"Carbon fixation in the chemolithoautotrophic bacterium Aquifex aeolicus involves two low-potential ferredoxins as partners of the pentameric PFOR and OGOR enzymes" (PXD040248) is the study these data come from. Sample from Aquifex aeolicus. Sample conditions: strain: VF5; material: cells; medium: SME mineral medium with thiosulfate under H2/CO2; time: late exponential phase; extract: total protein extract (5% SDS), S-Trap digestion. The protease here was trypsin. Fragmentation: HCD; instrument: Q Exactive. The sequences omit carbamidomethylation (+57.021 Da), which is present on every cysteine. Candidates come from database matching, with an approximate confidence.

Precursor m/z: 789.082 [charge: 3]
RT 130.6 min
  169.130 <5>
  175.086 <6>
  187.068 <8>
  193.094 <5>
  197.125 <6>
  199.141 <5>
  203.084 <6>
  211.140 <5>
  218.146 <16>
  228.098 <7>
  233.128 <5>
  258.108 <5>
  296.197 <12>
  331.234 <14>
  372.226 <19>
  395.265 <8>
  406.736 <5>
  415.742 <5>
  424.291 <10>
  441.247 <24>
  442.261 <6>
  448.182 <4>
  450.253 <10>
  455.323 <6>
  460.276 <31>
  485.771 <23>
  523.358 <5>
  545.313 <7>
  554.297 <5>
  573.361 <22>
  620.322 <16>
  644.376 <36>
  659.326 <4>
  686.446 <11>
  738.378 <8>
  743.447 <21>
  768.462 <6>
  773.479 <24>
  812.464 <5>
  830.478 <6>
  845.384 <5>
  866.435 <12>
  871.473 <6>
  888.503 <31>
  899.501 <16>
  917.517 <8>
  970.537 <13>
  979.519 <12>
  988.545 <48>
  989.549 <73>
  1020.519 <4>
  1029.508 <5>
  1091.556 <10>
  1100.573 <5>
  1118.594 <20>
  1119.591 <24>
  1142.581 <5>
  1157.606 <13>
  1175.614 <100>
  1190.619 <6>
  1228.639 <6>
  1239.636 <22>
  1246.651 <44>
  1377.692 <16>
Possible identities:
1) GYKPVVVSSAMAGETDSLIELAK | 0.99
PTMs: none; Elemental formula: C104H173N25O35S; Intensity explained: 76%; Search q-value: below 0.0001; Protein: Aspartokinase (lysC, O67221); Residues: 33-55; Organism: Aquifex aeolicus; Observed mass: 2364.224 Da; Residues the ladder does not order: G1-V5, L21-K23
Ions assigned: y11+ = 1175.614; y9+ = 989.549; b10+ = 988.545; y12+ = 1246.651; b6+ = 644.376; y8+ = 888.503; y4+ = 460.276; y7+ = 773.479; b11+ = 1119.591; b10-H2O++ = 485.771; y5+ = 573.361; b7+ = 743.447; y10+ = 1118.594; b7++ = 372.226; b9-H2O+ = 899.501; y13+ = 1377.692; y3+ = 331.234; b10-H2O+ = 970.537; y11-H2O+ = 1157.606; internal PVV = 296.197; y6+ = 686.446; b9-H2O++ = 450.253; internal KPVV = 424.291; b9+ = 917.517; internal PVVV = 395.265; b5+ = 545.313; b12+ = 1190.619; y12-H2O+ = 1228.639; b8+ = 830.478; y4-H2O+ = 442.261; b2-H2O+ = 203.084; y8-NH3+ = 871.473; b8-H2O++ = 406.736; y10-H2O+ = 1100.573; b8-H2O+ = 812.464; internal AGE = 258.108; b8++ = 415.742